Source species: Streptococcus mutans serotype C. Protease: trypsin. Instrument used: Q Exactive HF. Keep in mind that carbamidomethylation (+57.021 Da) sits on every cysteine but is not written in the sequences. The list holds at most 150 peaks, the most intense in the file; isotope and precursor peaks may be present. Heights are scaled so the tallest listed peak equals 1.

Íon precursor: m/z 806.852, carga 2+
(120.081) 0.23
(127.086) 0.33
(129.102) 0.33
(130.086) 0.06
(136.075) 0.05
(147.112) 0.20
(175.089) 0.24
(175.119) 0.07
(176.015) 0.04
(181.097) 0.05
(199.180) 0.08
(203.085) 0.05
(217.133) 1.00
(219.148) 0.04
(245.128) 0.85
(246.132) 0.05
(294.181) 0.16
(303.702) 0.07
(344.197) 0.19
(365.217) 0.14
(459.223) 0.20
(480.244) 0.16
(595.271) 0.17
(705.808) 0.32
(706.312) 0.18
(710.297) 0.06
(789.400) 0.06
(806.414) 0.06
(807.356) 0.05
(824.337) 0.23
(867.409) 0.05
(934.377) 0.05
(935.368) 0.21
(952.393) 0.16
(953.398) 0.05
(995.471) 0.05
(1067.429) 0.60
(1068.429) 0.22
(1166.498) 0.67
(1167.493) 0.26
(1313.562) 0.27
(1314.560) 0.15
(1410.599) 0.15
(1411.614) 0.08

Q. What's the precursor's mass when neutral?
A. A neutral mass of 1611.689 Da follows from (m/z − 1.00728) × 2.

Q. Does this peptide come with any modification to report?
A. Yes. To report: deamidation on N6.

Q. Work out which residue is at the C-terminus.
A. That is lysine (K).

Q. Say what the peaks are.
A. 147.112 y1+, 294.181 y2+, 365.217 y3+, 480.244 y4+, 595.271 y5+, 710.297 y6+, 824.337 y7+, 952.393 y8+, 1067.429 y9+, 1166.498 y10+, 1313.562 y11+, 1410.599 y12+, 705.808 y12++, 203.085 b2+, 129.102 y1-H2O+, 130.086 y1-NH3+, 934.377 y8-H2O+, 935.368 y8-NH3+, 175.089 a2+, 217.133 PF-CO internal, 245.128 PF internal, 344.197 PFV internal, 459.223 PFVN(deam) internal, 120.081 immonium F, 246.132 PF internal iso1, 706.312 y12++ iso1, 953.398 y8+ iso1, 1068.429 y9+ iso1, 1167.493 y10+ iso1, 1314.560 y11+ iso1, 1411.614 y12+ iso1

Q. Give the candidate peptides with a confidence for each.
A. AMPFVN(deam)QNDDDAFK (very high, 99%)

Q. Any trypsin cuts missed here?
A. None present.